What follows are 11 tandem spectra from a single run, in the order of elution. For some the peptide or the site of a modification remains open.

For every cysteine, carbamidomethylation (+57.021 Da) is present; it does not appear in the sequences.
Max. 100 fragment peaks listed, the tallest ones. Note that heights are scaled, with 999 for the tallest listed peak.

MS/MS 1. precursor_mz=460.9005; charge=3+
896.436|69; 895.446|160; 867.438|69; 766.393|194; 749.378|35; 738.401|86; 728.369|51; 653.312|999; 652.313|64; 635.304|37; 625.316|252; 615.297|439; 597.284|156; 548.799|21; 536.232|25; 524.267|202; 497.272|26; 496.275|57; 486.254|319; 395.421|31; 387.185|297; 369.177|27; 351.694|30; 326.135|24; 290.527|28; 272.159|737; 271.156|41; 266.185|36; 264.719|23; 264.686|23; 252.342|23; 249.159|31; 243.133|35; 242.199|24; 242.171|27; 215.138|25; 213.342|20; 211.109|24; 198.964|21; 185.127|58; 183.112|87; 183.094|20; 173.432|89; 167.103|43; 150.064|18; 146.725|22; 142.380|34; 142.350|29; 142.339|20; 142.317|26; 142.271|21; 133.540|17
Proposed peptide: VR(+10)EEEIEVDSR(+10) (high)
Modified residues: a heavy SILAC label on R2 and a heavy SILAC label on R11
Monoisotopic mass: 1379.6796 Da
Annotated peaks:
185.13,y(1)
215.14,internal-EI-CO
243.13,internal-EI
249.16,b(2)-NH3
266.19,b(2)
272.16,y(2)
369.18,y(3)-H2O
387.19,y(3)
486.25,y(4)
496.28,a(4)
524.27,b(4)
597.28,y(5)-H2O
615.30,y(5)
625.32,a(5)
635.30,b(5)-H2O
653.31,b(5)
738.40,a(6)
749.38,b(6)-NH3
766.39,b(6)
867.44,a(7)
895.45,b(7)

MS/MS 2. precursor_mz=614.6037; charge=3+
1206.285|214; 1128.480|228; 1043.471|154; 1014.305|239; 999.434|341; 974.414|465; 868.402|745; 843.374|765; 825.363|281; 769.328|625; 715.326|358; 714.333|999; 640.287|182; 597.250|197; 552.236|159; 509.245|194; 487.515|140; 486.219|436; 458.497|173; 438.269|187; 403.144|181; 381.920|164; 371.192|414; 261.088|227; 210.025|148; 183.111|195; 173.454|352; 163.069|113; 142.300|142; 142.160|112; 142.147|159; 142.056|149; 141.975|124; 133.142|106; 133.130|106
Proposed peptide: K(+8)NEEMEVMEVEDEGR(+10) (high)
Modified residues: a heavy SILAC label on K1 and a heavy SILAC label on R15
Monoisotopic mass: 1840.7938 Da
Annotated peaks:
261.09,internal-EM
371.19,y(3)
486.22,y(4)
509.25,b(4)
597.25,y(5)-H2O
640.29,b(5)
714.33,y(6)
769.33,b(6)
825.36,y(7)-H2O
843.37,y(7)
868.40,b(7)
974.41,y(8)
999.43,b(8)
1128.48,b(9)

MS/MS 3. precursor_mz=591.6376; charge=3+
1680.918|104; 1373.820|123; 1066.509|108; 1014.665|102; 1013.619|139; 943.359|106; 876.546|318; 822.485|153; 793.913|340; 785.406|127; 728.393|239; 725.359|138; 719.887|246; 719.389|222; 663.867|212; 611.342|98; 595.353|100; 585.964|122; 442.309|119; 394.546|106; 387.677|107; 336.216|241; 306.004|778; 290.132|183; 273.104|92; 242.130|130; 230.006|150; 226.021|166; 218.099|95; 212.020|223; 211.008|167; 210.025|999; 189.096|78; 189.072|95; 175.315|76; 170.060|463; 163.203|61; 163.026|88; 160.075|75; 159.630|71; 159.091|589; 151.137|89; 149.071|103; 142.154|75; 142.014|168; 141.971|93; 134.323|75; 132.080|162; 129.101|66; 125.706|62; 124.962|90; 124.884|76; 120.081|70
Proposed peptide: WMEANQHSLNILGQK(+4) (high)
Modified residues: a SILAC label on K15
Monoisotopic mass: 1771.8977 Da
Annotated peaks:
151.14,y(1)
159.09,immonium W
290.13,a(2)
336.22,y(3)
585.96,prec-NH3(3+)
663.87,y(12)(2+)
719.39,y(13)-H2O(2+)
719.89,y(13)-NH3(2+)
728.39,y(13)(2+)
785.41,y(14)-NH3(2+)
793.91,y(14)(2+)
876.55,y(8)

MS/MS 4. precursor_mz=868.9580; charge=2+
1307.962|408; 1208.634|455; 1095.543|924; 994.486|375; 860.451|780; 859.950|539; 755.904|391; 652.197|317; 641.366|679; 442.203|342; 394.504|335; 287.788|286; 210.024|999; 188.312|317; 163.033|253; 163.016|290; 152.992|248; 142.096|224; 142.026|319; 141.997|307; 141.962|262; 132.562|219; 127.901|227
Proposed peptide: QVMGLITHTDSPYIR(+6) (medium)
Annotated peaks:
641.37,y(5)
859.95,prec-H2O(2+)
860.45,prec-NH3(2+)
994.49,y(8)
1095.54,y(9)
1208.63,y(10)

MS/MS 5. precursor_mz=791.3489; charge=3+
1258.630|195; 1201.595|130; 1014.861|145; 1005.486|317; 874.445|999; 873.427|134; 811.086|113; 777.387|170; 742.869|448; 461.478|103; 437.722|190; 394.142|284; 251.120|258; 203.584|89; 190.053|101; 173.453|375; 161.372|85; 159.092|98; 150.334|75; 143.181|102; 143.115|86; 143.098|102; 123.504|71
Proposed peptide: MFDYTDDPEGPVMPGSHSVER(+6) (fairly high)
Modified residues: a heavy SILAC label on R21
Monoisotopic mass: 2371.0192 Da
Annotated peaks:
251.12,a(2)
394.14,b(3)
437.72,y(8)(2+)
742.87,y(14)(2+)
777.39,y(7)
874.45,y(8)
1005.49,y(9)
1201.60,y(11)
1258.63,y(12)

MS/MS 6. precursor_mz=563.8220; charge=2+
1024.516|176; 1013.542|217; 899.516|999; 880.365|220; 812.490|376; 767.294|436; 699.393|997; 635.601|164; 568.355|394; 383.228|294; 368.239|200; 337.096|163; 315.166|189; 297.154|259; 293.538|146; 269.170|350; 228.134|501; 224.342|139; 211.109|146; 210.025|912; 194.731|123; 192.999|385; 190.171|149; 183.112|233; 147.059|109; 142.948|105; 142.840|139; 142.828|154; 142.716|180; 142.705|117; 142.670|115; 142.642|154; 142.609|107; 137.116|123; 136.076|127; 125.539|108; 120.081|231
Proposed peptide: LNSLMSLVNK(+8) (high)
Modified residues: a heavy SILAC label on K10
Monoisotopic mass: 1125.6307 Da
Annotated peaks:
137.12,y(1)-H2O
211.11,b(2)-NH3
228.13,b(2)
269.17,y(2)
297.15,b(3)-H2O
315.17,b(3)
368.24,y(3)
568.36,y(5)
699.39,y(6)
812.49,y(7)
899.52,y(8)
1013.54,y(9)

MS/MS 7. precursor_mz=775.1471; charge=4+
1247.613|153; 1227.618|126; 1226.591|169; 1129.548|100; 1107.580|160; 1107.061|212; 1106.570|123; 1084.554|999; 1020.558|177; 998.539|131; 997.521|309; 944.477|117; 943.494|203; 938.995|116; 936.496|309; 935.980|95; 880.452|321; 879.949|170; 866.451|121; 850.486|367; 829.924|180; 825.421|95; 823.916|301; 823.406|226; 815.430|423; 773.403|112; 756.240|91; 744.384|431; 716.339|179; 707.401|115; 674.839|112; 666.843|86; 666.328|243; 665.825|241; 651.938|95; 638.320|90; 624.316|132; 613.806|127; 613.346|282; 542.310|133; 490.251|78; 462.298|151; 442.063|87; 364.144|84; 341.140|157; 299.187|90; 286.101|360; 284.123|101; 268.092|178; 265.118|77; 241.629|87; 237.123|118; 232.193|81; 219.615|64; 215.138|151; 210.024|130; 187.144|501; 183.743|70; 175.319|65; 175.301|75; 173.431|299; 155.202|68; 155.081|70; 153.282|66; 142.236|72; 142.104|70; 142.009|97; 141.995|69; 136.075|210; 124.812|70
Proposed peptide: TLTSQDDK(+4)PLNYGHALLPGEGAAMAEYVK(+4) (fairly high)
Modified residues: a SILAC label on K8 and a SILAC label on K29
Monoisotopic mass: 3096.5678 Da
Annotated peaks:
136.08,immonium Y
187.14,a(2)
215.14,b(2)
232.19,y(2)-H2O
284.12,internal-PGE
542.31,y(4)
613.35,y(5)
613.81,y(12)(2+)
744.38,y(6)
815.43,y(7)
823.41,b(15)(2+)
879.95,b(16)(2+)
880.45,b(16)(2+) iso1
936.50,b(17)(2+)
943.49,y(9)
1106.57,b(21)(2+)
1129.55,y(11)
1226.59,y(12)

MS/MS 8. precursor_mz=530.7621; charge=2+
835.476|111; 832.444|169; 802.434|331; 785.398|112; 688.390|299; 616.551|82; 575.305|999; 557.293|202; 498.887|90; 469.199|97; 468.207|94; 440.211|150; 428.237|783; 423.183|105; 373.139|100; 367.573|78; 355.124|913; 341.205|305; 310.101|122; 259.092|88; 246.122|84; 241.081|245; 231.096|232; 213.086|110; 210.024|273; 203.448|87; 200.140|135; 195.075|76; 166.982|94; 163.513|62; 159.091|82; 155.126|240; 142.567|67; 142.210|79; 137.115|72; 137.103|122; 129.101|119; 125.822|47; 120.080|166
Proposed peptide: EENLFSWK(+8) (high)
Modified residues: a heavy SILAC label on K8
Monoisotopic mass: 1059.5117 Da
Annotated peaks:
120.08,immonium F
137.12,y(1)-H2O
155.13,y(1)
159.09,immonium W
231.10,a(2)
241.08,b(2)-H2O
259.09,b(2)
341.21,y(2)
355.12,b(3)-H2O
373.14,b(3)
428.24,y(3)
468.21,b(4)-H2O
557.29,y(4)-H2O
575.31,y(4)
688.39,y(5)
785.40,y(6)-NH3
802.43,y(6)

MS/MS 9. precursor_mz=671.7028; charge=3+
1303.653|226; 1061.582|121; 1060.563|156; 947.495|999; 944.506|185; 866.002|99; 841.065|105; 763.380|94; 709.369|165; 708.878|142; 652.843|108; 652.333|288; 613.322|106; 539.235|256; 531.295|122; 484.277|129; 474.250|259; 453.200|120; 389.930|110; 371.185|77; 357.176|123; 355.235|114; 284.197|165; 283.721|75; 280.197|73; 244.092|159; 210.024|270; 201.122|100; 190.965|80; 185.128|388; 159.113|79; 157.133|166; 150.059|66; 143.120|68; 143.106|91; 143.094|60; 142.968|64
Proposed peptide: IAVALEIGADLPSNHVIDR(+10) (fairly high)
Modified residues: a heavy SILAC label on R19
Monoisotopic mass: 2012.0930 Da
Annotated peaks:
157.13,a(2)
185.13,b(2)
244.09,internal-GAD
284.20,b(3)
355.24,b(4)
357.18,internal-IGAD
474.25,y(8)(2+)
652.33,y(12)(2+)
708.88,y(13)(2+)
947.50,y(8)
1060.56,y(9)
1303.65,y(12)

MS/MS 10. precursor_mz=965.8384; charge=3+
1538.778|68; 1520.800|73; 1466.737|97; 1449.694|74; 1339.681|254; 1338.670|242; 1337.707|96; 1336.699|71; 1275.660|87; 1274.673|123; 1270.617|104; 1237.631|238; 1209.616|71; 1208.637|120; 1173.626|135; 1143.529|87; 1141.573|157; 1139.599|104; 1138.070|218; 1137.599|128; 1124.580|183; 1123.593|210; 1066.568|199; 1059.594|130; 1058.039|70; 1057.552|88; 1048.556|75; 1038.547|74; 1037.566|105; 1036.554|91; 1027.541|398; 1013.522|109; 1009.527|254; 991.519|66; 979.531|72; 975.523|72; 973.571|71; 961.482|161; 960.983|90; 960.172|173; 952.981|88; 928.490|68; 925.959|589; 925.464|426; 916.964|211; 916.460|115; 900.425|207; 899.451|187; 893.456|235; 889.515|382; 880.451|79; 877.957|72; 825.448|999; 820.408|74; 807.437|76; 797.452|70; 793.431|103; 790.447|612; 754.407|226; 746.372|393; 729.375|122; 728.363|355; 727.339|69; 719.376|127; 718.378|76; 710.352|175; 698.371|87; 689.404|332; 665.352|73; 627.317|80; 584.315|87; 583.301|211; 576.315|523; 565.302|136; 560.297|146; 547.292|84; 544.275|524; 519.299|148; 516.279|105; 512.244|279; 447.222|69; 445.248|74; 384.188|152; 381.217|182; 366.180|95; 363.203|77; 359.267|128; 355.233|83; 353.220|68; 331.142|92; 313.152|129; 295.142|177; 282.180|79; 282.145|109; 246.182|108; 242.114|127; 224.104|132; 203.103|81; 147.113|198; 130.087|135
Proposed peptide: K(+8)GISLNPEQWSQLK(+8)EQISDIDDAVR(+10) (low)
Annotated peaks:
355.23,y(3)
698.37,y(6)
877.96,b(15)(2+)
900.43,y(8)
960.17,prec-NH3(3+)
960.98,y(16)(2+)
961.48,y(16)(2+) iso1
975.52,b(9)
1013.52,y(9)
1138.07,y(19)(2+)
1141.57,y(10)
1270.62,y(11)

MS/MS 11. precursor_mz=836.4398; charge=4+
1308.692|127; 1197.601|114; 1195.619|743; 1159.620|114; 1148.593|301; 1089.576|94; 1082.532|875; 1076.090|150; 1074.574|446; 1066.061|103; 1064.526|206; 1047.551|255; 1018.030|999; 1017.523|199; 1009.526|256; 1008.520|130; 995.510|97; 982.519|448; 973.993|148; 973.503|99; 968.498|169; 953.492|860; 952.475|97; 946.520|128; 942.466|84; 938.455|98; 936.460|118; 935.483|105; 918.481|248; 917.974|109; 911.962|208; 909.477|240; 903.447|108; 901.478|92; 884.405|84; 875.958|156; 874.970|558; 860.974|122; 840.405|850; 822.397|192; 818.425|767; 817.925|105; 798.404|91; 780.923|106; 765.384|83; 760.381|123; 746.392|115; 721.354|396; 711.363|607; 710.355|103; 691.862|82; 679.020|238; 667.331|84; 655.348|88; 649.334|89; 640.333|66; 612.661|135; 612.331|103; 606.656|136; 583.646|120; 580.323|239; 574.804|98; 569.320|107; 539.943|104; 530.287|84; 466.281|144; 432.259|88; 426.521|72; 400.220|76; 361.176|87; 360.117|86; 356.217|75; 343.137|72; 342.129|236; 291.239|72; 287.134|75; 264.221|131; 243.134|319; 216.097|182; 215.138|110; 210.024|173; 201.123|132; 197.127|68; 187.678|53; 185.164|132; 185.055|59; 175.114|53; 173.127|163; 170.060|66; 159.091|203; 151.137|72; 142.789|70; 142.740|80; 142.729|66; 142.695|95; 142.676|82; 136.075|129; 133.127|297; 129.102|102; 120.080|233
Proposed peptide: IVK(+4)PNGEK(+4)PDEFESGISQALLELEMNSDLK(+4) (high)
Modified residues: a SILAC label on K3, a SILAC label on K8 and a SILAC label on K30
Monoisotopic mass: 3341.7454 Da
Annotated peaks:
120.08,immonium F
133.13,y(1)-H2O
151.14,y(1)
173.13,internal-IS-CO
185.16,a(2)
201.12,internal-IS
215.14,internal-LE-CO
216.10,internal-SQ
243.13,internal-LE
264.22,y(2)
287.13,internal-SQA
342.13,internal-PDE
356.22,internal-LLE
400.22,internal-ISQA
466.28,y(4)
530.29,internal-PNGEK(+4)
580.32,y(5)
583.65,b(16)(3+)
612.66,b(17)(3+)
655.35,b(18)(3+)
679.02,b(19)(3+)
711.36,y(6)
746.39,b(13)(2+)
818.43,b(15)(2+)
822.40,y(7)-H2O
840.41,y(7)
874.97,b(16)(2+)
909.48,b(17)-H2O(2+)
917.97,y(17)-NH3(2+)
918.48,b(17)(2+)
935.48,y(8)-H2O
936.46,y(8)-NH3
953.49,y(8)
973.50,b(18)-H2O(2+)
973.99,b(18)-NH3(2+)
982.52,b(18)(2+)
1009.53,b(19)-NH3(2+)
1018.03,b(19)(2+)
1064.53,y(19)(2+)
1066.06,b(20)-NH3(2+)
1074.57,b(20)(2+)
1082.53,y(9)
1195.62,y(10)
1308.69,y(11)

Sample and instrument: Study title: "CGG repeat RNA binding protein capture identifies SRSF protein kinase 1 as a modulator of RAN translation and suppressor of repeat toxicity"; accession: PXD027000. Organism: Homo sapiens. Triplex SILAC HEK293T, PP7-tagged RNA baits captured with PCP-3xFLAG on M2 FLAG beads; on-bead DTT reduction and trypsin digestion; 50 cm PepMap C18 nano-LC, 180 min gradient; Orbitrap Fusion. Conditions of this sample: strain: HEK293T; material: cells; extract: FLAG pull-down of PP7-tagged RNA. The proteins underwent trypsin digestion. Mass spectrometer Orbitrap Fusion, fragmentation HCD.